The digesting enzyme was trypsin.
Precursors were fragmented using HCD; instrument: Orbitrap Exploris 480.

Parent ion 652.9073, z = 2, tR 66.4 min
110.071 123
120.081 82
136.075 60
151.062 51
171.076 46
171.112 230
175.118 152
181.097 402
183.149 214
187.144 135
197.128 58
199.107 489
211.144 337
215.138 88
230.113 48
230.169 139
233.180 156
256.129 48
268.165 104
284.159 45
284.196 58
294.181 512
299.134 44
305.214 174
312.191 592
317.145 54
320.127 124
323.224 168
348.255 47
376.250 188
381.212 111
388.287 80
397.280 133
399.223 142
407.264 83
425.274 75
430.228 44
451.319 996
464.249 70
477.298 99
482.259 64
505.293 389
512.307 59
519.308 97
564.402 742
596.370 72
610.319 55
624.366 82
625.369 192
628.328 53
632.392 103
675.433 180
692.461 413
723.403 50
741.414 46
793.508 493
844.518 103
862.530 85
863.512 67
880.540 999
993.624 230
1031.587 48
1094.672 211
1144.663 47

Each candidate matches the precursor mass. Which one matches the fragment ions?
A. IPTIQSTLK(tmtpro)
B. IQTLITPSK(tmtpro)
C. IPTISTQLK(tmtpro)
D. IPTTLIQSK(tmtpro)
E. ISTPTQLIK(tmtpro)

C
Matching the b and y ions to the spectrum gives 10 for A, 3 for B, 13 for C, 6 for D and 6 for E.

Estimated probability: 99%
Assignments: y5 at 880.54, y1 at 451.32, y2 at 564.40, b3 at 312.19, b3-H2O at 294.18, y4 at 793.51, internal PT at 199.11, y3 at 692.46, internal PT-H2O at 181.10, b2 at 211.14, internal PT-CO at 171.11, y6 at 993.62, a2 at 183.15, y7 at 1094.67, y3-NH3 at 675.43, whole tag at 305.21, internal PTIS at 399.22, internal TI-CO at 187.14, a4 at 397.28, internal TI at 215.14, y5-H2O at 862.53, b4-H2O at 407.26, b4 at 425.27, y8^2 at 596.37, y5-NH3 at 863.51, b5 at 512.31, a3 at 284.20, internal TI-H2O at 197.13, internal STQ at 317.15, internal PTISTQ at 628.33, b7-H2O at 723.40, internal TQ at 230.11, b7 at 741.41, internal STQ-H2O at 299.13, internal ISTQ at 430.23